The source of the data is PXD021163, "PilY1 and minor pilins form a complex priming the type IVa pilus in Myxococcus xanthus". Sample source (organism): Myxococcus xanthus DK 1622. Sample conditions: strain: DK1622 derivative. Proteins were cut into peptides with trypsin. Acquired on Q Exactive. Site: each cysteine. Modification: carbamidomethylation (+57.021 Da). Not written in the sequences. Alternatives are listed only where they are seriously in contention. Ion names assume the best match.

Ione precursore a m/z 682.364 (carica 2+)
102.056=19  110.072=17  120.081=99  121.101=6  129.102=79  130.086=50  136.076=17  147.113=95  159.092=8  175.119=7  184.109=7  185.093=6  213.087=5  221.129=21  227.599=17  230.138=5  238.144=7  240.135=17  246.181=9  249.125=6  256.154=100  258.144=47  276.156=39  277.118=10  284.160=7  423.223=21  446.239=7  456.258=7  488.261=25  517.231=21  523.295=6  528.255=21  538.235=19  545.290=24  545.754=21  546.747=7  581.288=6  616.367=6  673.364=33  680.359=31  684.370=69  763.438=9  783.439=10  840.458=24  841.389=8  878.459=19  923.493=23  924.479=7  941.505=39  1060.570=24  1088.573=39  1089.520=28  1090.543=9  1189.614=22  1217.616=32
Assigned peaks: {"147.113": "y1", "276.156": "y2", "423.223": "y3", "581.288": "y5", "680.359": "y6", "456.258": "b4", "684.370": "b6", "783.439": "b7", "840.458": "b8", "941.505": "b9", "1088.573": "b10", "1217.616": "b11", "129.102": "y1-H2O", "130.086": "y1-NH3", "258.144": "y2-H2O", "1189.614": "y11-H2O", "923.493": "b9-H2O", "924.479": "b9-NH3", "673.364": "precursor-H2O++", "221.129": "internal-TF-CO", "249.125": "internal-TF", "277.118": "internal-FE", "102.056": "imm(E)", "120.081": "imm(F)"}
Rank 1: RLGELDVGTFEK [confident, 99%]
Modifications: none; Formula: C60H98N16O20; Calculated monoisotopic mass: 1362.7143 Da; Backbone bonds with an ion: 7 of 11; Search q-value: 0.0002; Measured neutral mass: 1362.713 Da